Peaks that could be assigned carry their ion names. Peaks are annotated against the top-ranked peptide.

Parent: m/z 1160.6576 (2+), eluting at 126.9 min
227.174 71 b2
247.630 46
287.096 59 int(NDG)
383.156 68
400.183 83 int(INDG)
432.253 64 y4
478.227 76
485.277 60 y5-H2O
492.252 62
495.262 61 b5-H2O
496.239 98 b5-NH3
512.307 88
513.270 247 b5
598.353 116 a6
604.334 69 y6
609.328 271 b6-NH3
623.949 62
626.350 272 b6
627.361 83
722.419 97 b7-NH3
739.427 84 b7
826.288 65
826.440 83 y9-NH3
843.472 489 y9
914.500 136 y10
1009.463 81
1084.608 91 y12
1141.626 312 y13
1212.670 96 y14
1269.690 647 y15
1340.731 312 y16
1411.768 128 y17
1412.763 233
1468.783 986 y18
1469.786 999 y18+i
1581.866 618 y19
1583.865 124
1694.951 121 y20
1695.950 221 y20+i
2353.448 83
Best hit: LINDGLIIGAAGAGGLAPAATAGSLR (secure)
Chemical formula: C101H174N30O32
Theoretical neutral mass: 2319.2910 Da
Precursor mass error: +4.1 ppm
Source protein: Uncharacterized protein (B9G79_04905, A0A1Z3N663)
Position in protein: 813-838

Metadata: Peptides were produced with trypsin as the protease. The fragmentation method was HCD.